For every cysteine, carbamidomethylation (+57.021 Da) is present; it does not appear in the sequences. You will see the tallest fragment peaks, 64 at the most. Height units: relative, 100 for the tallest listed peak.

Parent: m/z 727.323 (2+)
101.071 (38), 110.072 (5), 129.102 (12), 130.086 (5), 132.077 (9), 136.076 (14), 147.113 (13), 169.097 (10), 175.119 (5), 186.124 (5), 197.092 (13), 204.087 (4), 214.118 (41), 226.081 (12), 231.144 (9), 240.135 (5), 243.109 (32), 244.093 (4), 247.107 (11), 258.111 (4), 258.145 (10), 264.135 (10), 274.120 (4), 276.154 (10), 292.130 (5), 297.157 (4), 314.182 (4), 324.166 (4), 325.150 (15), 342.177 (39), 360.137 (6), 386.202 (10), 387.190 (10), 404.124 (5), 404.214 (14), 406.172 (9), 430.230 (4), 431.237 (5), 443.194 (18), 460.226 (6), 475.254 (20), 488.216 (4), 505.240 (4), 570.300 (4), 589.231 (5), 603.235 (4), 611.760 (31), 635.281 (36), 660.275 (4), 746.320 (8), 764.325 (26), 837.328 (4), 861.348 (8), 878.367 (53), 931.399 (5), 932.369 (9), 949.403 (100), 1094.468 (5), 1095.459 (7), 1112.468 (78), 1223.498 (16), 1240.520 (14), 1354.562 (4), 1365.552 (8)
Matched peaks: 147.113 is y1 +K; 276.154 is y2 +E; 404.214 is y3 +Q; 475.254 is y4 +A; 635.281 is y5 +C; 764.325 is y6 +E; 878.367 is y7 +N; 949.403 is y8 +A; 1112.468 is y9 +Y; 1240.520 is y10 +Q; 1354.562 is y11 +N; 214.118 is b2 +VN; 342.177 is b3 +Q; 505.240 is b4 +Y; 129.102 is y1-H2O; 130.086 is y1-NH3; 258.145 is y2-H2O; 386.202 is y3-H2O; 387.190 is y3-NH3; 746.320 is y6-H2O; 861.348 is y7-NH3; 931.399 is y8-H2O; 932.369 is y8-NH3; 1223.498 is y10-NH3; 611.760 is y10-H2O 2+; 197.092 is b2-NH3; 324.166 is b3-H2O; 325.150 is b3-NH3; 488.216 is b4-NH3; 186.124 is a2; 314.182 is a3; 226.081 is int. NE-H2O; 243.109 is int. NQ; 244.093 is int. NE; 258.111 is int. QE; 264.135 is int. QY-CO; 292.130 is int. QY; 404.124 is int. NEC; 406.172 is int. NQY; 101.071 is immonium Q; 136.076 is immonium Y
Likeliest peptide: VNQYANECAQEK
Conf.: secure
Elemental formula: C59H92N18O23S; Calculated monoisotopic mass: 1452.6303 Da; Bonds covered: 11 of 11; Source protein: Spectrin alpha chain, erythrocytic 1 (Spta1, P08032); Species: Mus musculus; Stretches of unproven order: none

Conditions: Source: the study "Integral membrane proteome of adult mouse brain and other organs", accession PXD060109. Sample origin: Mus musculus. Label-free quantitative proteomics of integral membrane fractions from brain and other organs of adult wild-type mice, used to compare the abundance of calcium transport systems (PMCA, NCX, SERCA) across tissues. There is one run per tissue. Experimental condition: genotype: wild type; material: lung; extract: integral membrane fraction (carbonate-extracted); time: adult. The digestion used trypsin.